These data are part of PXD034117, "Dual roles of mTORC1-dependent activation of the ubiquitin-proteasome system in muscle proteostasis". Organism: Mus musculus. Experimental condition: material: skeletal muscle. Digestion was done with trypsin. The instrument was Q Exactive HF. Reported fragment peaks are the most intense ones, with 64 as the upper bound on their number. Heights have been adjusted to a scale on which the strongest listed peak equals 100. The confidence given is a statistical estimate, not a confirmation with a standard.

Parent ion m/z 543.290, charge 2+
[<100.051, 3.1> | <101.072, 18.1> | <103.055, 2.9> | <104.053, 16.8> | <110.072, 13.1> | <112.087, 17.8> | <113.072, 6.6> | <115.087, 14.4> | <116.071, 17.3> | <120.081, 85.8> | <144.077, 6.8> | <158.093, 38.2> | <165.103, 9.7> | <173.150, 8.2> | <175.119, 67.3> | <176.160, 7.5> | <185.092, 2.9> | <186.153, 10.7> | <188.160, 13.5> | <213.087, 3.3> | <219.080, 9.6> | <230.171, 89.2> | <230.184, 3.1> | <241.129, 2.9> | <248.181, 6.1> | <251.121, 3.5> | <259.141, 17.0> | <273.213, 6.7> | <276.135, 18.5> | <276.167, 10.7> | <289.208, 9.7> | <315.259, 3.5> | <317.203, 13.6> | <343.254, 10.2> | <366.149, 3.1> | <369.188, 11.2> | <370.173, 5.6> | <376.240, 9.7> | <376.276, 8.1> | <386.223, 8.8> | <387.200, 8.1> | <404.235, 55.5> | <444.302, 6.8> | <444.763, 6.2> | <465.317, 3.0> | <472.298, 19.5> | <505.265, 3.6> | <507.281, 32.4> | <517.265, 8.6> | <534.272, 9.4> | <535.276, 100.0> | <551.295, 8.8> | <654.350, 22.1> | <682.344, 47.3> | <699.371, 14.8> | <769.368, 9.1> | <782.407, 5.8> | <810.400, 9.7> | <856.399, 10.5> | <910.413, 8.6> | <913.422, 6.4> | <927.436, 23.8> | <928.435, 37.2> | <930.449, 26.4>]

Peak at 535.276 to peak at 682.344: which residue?
Difference 147.068, in line with phenylalanine (F) (residue mass 147.068).

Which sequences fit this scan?
1. [+229.1629]-SSMFQTR (fairly high, 90%)

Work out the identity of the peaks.
imm. Q = 101.072 | imm. M = 104.053 | imm. R-NH3 = 112.087 | imm. F = 120.081 | y1-NH3 = 158.093 | y1 = 175.119 | int. SM = 219.080 | intact tag = 230.171 | y2-NH3 = 259.141 | int. FQ = 276.135 | y2 = 276.167 | a1 = 289.208 | b1 = 317.203 | int. SMF = 366.149 | a2 = 376.240 | b2-H2O = 386.223 | y3-NH3 = 387.200 | b2 = 404.235 | a3 = 507.281 | b3-H2O = 517.265 | b3 = 535.276 | y4 = 551.295 | a4 = 654.350 | b4 = 682.344 | y6 = 769.368 | a5 = 782.407 | b5 = 810.400

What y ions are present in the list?
y1, y2, y4 and y6.

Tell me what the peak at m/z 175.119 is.
The peak at m/z 175.119 is the ion y1, which here means the last residue (R), charge 1+.